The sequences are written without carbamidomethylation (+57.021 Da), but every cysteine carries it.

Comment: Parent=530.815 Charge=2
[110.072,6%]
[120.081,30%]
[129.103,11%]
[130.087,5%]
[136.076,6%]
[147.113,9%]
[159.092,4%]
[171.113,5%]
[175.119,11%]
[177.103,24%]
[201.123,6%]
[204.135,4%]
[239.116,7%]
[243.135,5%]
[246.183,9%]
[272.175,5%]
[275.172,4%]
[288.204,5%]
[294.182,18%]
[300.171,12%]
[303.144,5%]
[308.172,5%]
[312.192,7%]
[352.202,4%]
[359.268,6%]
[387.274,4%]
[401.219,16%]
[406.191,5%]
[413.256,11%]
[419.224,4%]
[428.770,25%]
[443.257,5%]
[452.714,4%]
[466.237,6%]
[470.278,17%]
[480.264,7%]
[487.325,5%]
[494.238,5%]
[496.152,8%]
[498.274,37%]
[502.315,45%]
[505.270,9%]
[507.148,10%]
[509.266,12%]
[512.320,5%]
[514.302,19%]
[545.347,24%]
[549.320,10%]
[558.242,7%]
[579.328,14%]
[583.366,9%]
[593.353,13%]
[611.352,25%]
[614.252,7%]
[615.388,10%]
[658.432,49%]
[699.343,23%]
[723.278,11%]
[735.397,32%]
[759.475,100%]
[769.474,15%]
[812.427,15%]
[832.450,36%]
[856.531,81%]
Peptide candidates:
- GFPTIWLVK - 99%
Modifications: none | Monoisotopic mass: 1059.6117 Da | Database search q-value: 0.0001 | Residues whose order the peaks leave open: G1-F2
Marked peaks:
[110.072,6%] [unknown]
[120.081,30%] [imm F]
[129.103,11%] [y1-H2O]
[130.087,5%] [y1-NH3]
[136.076,6%] [unknown]
[147.113,9%] [y1]
[159.092,4%] [imm W]
[171.113,5%] [unknown]
[175.119,11%] [unknown]
[177.103,24%] [a2]
[201.123,6%] [unknown]
[204.135,4%] [unknown]
[239.116,7%] [unknown]
[243.135,5%] [unknown]
[246.183,9%] [y2]
[272.175,5%] [internal-IW-CO]
[275.172,4%] [unknown]
[288.204,5%] [unknown]
[294.182,18%] [internal-PTI-H2O]
[300.171,12%] [internal-IW]
[303.144,5%] [unknown]
[308.172,5%] [unknown]
[312.192,7%] [internal-PTI]
[352.202,4%] [unknown]
[359.268,6%] [y3]
[387.274,4%] [unknown]
[401.219,16%] [internal-TIW]
[406.191,5%] [unknown]
[413.256,11%] [internal-IWL]
[419.224,4%] [unknown]
[428.770,25%] [y7++]
[443.257,5%] [unknown]
[452.714,4%] [unknown]
[466.237,6%] [unknown]
[470.278,17%] [unknown]
[480.264,7%] [unknown]
[487.325,5%] [unknown]
[494.238,5%] [unknown]
[496.152,8%] [unknown]
[498.274,37%] [b5-H2O]
[502.315,45%] [unknown]
[505.270,9%] [unknown]
[507.148,10%] [unknown]
[509.266,12%] [unknown]
[512.320,5%] [unknown]
[514.302,19%] [internal-TIWL]
[545.347,24%] [y4]
[549.320,10%] [unknown]
[558.242,7%] [unknown]
[579.328,14%] [unknown]
[583.366,9%] [unknown]
[593.353,13%] [unknown]
[611.352,25%] [unknown]
[614.252,7%] [unknown]
[615.388,10%] [unknown]
[658.432,49%] [y5]
[699.343,23%] [unknown]
[723.278,11%] [unknown]
[735.397,32%] [unknown]
[759.475,100%] [y6]
[769.474,15%] [unknown]
[812.427,15%] [unknown]
[832.450,36%] [unknown]
[856.531,81%] [y7]

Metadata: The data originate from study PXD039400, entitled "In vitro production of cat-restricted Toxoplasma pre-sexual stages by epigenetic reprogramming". The study covers Homo sapiens and Toxoplasma gondii RH. Infected human fibroblasts were lysed in cell lysis buffer. Proteins were stacked on a NuPAGE gel and digested in-gel with trypsin. NanoLC-MS/MS used a 200 cm µPAC column, a 360-min gradient and a Q Exactive HF. The proteins underwent trypsin digestion. Acquired on Q Exactive HF.